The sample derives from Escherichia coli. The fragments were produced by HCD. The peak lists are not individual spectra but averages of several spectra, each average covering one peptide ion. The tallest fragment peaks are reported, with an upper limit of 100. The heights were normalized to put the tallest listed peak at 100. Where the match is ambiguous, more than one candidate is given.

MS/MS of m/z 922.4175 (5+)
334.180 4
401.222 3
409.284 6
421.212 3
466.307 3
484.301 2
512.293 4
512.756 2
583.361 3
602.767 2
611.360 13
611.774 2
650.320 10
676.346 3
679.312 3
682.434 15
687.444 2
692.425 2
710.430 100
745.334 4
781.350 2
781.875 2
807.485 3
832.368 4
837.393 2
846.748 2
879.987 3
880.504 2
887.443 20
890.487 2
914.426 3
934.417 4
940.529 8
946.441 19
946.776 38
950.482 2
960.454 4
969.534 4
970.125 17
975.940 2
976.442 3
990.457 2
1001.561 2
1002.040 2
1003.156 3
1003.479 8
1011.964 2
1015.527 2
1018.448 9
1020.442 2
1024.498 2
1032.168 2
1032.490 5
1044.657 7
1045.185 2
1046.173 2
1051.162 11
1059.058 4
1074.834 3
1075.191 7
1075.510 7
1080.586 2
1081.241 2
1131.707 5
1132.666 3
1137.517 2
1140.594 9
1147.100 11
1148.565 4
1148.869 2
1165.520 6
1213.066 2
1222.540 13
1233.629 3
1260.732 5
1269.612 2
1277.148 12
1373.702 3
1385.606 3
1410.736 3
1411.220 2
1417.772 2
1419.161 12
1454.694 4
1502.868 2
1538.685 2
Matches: {"MRNDIDSWFGYAGSVAPSDIYN[Deamidated]LDRSDFDFGAHPNPSGPYR": "high"}
Modified residues: deamidation on N22
Molecular formula: C205H287N55O66S
Cleavages seen: 15 of 40
Stretches of unproven order: M1-D6, A12-G13, V15-A16, S18-D24, R25-D29, F30-A32, P34-N35, P36-R41
Annotated peaks:
  512.76 y9++
  602.77 b10-H2O++
  611.77 b10++
  650.32 y12++
  676.35 y6+
  745.33 b6+
  832.37 b7+
  887.44 y8+
  914.43 y24+++
  946.78 y25+++
  960.45 y17++
  990.46 a8+
  1003.48 y27+++
  1018.45 b8+
  1024.50 y9+
  1032.49 y28+++
  1137.52 a9+
  1165.52 b9+
  1222.54 b10+
  1385.61 b11+